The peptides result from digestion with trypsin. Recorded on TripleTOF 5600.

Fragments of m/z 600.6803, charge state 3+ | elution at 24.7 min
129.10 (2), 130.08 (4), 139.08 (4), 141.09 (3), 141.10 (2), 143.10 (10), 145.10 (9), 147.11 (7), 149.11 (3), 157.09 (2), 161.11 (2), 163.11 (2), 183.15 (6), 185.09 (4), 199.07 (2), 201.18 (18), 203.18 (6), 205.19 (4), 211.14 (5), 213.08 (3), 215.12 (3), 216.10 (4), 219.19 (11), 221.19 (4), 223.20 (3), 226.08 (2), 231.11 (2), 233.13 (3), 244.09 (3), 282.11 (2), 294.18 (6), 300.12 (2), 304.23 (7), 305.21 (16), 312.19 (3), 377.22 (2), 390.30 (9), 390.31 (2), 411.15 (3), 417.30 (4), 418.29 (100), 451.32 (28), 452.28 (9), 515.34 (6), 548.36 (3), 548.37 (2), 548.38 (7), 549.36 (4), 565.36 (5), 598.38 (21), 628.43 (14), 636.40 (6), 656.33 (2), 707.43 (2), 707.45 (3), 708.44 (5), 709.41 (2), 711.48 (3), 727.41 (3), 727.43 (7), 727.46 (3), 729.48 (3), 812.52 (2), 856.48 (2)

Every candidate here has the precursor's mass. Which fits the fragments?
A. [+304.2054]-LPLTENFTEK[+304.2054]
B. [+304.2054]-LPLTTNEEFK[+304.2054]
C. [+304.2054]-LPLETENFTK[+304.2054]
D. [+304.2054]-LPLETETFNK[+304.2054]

Option B. Matches (b and y ions) = 5 for A, 7 for B, 4 for C and 5 for D.

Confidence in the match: 99%
Peak identities:
183.15 → int. PL-CO
211.14 → int. PL
216.10 → int. TN
226.08 → int. NE-H2O
244.09 → int. NE
294.18 → int. PLT-H2O
305.21 → whole tag
312.19 → int. PLT
390.30 → a1
418.29 → b1
451.32 → y1
515.34 → b2
598.38 → y2
628.43 → b3
709.41 → y3-H2O
711.48 → b4-H2O
727.43 → y3
729.48 → b4
812.52 → b5-H2O